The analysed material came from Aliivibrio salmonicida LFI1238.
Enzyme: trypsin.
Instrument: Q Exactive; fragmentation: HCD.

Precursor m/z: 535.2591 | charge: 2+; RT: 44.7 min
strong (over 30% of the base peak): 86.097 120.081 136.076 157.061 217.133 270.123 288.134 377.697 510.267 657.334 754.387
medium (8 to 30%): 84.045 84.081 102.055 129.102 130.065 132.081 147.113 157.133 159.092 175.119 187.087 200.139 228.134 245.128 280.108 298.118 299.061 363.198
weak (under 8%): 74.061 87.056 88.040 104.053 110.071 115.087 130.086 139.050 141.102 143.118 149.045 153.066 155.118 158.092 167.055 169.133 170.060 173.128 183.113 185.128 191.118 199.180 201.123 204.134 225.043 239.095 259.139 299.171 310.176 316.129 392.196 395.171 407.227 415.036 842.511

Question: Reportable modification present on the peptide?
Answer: No.

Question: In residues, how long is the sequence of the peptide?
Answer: 8 residues in total.

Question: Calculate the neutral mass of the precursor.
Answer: Taking the proton mass 1.00728 off the m/z and then multiplying by 2 gives 1068.504 Da.

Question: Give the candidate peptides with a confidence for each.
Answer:
  EWPFFSTR (confident, 99%)

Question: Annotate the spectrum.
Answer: 74.061 (imm(T)), 84.045 (imm(E-H2O)), 102.055 (a1), 120.081 (imm(F)), 158.092 (y1-NH3), 159.092 (imm(W)), 175.119 (y1), 259.139 (y2-NH3), 288.134 (a2), 298.118 (b2-H2O), 316.129 (b2), 363.198 (y3), 377.697 (y6²⁺), 392.196 (int PFF), 395.171 (b3-H2O), 510.267 (y4), 657.334 (y5), 754.387 (y6)

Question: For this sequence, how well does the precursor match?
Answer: The calculated m/z comes out at 535.2587, for an error of +0.7 ppm.